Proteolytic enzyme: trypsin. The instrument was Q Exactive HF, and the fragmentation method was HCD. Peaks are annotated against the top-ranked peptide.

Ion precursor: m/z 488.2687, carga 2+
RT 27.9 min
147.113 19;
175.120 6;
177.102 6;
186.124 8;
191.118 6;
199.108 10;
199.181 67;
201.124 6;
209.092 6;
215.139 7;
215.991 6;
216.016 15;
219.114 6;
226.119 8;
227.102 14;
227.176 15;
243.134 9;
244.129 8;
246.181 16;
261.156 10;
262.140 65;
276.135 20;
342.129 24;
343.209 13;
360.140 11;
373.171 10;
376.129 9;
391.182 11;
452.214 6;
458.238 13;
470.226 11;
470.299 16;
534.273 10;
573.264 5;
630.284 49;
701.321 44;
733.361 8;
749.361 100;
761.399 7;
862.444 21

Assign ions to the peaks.
- 147.11: y(1) +K
- 261.16: y(2) +N
- 534.27: y(4) +C(cam)L
- 749.36: y(6) +SQ
- 862.44: y(7) +I
- 227.18: b(2) +II
- 244.13: y(2)-NH3
- 199.18: a(2)
- 376.13: internal SQC(cam)

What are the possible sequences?
IISQC(cam)LNK - 0.99

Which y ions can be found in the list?
y1, y2, y4, y6 and y7.

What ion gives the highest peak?
m/z 749.361 is assigned as y(6), that is, the last 6 residues (SQCLNK), charge 1+.